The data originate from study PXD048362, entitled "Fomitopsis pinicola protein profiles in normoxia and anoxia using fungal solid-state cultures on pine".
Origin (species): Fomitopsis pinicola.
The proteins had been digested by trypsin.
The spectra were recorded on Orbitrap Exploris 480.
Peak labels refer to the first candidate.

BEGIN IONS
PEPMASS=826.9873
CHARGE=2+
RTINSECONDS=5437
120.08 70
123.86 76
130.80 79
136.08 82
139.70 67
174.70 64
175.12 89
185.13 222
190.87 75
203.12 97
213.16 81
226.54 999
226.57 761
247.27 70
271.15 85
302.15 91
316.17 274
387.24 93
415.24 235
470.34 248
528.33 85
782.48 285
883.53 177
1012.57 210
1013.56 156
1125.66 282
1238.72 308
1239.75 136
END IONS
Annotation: 185.13: b(2) | 213.16: internal VL | 302.15: internal AMV | 316.17: b(3) | 387.24: a(4) | 415.24: b(4) | 470.34: y(4) | 528.33: b(5) | 782.48: y(7) | 883.53: y(8) | 1012.57: y(9) | 1125.66: y(10)
Candidate peptides: {"IAMVLLETPTNPLLK": "99%"}
PTMs: none
Elemental formula: C76H133N17O21S
Cleavages seen: 8 of 14
Measured neutral mass: 1651.960 Da